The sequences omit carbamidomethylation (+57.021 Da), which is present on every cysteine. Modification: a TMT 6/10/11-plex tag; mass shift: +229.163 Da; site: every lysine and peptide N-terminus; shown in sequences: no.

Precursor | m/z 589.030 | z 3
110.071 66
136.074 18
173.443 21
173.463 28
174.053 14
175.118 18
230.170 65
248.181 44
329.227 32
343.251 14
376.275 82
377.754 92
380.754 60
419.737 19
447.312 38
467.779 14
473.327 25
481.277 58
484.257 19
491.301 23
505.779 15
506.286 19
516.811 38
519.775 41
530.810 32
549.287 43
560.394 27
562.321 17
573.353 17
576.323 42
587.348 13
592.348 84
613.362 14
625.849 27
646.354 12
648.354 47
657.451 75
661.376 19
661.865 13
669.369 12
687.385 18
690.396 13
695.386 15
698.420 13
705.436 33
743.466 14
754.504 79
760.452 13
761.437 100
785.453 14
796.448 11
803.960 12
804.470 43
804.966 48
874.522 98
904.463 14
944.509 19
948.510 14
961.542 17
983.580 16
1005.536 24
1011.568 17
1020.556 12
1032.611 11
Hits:
1. FGDVILHPPLAK - near certain
Modified residues: only the fixed ones | Theoretical neutral mass: 1764.0704 Da | Explained intensity: 44% | Bonds covered: 9 of 11 | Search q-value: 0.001 | Residues the ladder does not order: F1-D3
What each peak is: [(110.071, "immonium H"), (230.170, "intact tag"), (329.227, "y4^2+"), (376.275, "y1"), (377.754, "y5^2+"), (447.312, "y2"), (506.286, "b7^2+"), (549.287, "b3"), (560.394, "y3"), (648.354, "b4"), (657.451, "y4"), (754.504, "y5"), (761.437, "b5"), (874.522, "b6"), (983.580, "a7"), (1011.568, "b7")]

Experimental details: Species of origin: Arabidopsis thaliana. Experimental condition: material: seedling. Protein cleavage by trypsin. Tandem mass spectra were obtained on Q Exactive by means of HCD fragmentation.